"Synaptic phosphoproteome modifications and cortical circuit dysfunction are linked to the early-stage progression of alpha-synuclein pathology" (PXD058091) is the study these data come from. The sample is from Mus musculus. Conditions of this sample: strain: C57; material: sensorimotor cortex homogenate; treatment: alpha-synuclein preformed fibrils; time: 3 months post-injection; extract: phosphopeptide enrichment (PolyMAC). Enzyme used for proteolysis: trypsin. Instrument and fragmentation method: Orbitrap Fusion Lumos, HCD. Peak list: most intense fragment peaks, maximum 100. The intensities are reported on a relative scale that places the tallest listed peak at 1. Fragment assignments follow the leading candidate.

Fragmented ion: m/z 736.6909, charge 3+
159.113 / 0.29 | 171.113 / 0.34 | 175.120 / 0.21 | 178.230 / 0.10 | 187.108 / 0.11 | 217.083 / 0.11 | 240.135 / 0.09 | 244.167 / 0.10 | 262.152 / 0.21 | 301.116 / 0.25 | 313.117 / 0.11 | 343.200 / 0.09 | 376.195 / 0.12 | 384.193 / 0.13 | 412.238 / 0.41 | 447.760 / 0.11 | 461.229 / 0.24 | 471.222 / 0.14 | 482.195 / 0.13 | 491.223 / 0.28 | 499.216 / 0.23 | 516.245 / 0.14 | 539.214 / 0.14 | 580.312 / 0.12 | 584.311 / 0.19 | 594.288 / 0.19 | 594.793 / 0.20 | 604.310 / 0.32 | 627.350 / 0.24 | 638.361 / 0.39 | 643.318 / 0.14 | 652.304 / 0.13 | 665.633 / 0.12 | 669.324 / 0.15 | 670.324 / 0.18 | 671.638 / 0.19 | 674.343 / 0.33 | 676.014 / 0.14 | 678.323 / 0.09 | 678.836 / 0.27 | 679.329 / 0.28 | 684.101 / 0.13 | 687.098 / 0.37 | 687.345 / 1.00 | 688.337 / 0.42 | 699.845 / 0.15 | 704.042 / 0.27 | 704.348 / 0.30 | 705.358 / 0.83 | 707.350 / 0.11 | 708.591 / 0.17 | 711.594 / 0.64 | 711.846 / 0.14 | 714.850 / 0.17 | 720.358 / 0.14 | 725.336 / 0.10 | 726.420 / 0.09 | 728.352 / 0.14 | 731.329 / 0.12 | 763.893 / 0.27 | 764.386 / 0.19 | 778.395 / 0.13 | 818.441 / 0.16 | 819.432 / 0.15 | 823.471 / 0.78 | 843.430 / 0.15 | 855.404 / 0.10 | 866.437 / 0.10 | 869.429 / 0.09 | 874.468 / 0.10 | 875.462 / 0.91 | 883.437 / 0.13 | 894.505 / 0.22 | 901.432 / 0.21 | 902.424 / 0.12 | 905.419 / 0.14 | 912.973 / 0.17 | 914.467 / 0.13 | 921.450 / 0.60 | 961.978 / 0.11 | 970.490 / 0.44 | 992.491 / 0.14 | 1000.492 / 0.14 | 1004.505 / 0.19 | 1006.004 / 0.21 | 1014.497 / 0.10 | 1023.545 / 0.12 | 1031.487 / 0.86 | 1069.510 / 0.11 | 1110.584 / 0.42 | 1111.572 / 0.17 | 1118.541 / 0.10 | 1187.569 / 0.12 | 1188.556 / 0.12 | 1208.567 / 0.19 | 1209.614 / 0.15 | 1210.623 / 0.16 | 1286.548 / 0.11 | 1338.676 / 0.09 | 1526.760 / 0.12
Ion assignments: 244.167 = y2, 725.336 = y6, 921.450 = y8, 461.229 = y8++, 992.491 = y9, 1208.567 = y11, 869.429 = y16++, 961.978 = y18++, 171.113 = b2, 471.222 = b5, 584.311 = b6, 901.432 = b9, 1000.492 = b10, 1031.487 = b20++, 627.350 = y6-H3PO4, 726.420 = y7-H3PO4, 823.471 = y8-H3PO4, 412.238 = y8-H3PO4++, 894.505 = y9-H3PO4, 447.760 = y9-H3PO4++, 1023.545 = y10-H3PO4, 1110.584 = y11-H3PO4, 1526.760 = y15-H3PO4, 763.893 = y15-H3PO4++, 912.973 = y18-H3PO4++, 970.490 = y19-H3PO4++, 1006.004 = y20-H3PO4++, 883.437 = b9-H2O, 1069.510 = b11-H2O, 704.042 = prec-H3PO4+++, 301.116 = int DGQ
Call: VADGQISTEVSEAPVAS[Phospho]DKPK (confident, 99%)
Mass error: +6.8 ppm
Intensity explained: 35%
Backbone bonds with an ion: 11 of 20
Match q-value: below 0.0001